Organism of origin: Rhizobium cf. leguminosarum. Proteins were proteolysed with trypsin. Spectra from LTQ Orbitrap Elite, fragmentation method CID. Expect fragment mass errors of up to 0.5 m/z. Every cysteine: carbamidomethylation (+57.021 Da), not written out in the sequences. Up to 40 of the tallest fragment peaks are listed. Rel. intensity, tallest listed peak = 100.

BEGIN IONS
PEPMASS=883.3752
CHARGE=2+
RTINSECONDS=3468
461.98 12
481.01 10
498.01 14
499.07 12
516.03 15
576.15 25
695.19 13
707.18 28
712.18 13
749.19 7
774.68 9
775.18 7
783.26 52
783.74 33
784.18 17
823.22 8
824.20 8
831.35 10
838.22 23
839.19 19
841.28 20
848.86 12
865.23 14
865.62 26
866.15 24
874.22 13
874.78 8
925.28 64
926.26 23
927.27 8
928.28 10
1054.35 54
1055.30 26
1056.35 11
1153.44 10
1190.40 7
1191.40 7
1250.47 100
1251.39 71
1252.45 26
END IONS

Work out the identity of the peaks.
461.98,y4
576.15,y5 +N
707.18,y6 +M
838.22,y7 +M
925.28,y8 +S
1054.35,y9 +E
1153.44,y10 +V
1250.47,y11 +P
783.26,y15++
516.03,b6
712.18,b8 +PV
841.28,b9 +E
928.28,b10 +S
1190.40,b12 +MM
498.01,b6-H2O
695.19,b8-NH3
823.22,b9-H2O
874.22,p-H2O++
926.26,y8 isotope
1055.30,y9 isotope
1251.39,y11 isotope

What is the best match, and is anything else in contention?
{"AESGGNPVESMMNEASR": "99%"}

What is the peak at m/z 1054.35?
You are looking at y9 at m/z 1054.35, which corresponds to the last 9 residues (ESMMNEASR), charge 1+.

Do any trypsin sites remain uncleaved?
The peptide contains none.

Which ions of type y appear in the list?
y4, y5, y6, y7, y8, y9, y10, y11 and y15.

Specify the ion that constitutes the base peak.
m/z 1250.47 represents y11, namely the last 11 residues (PVESMMNEASR), charge 1+.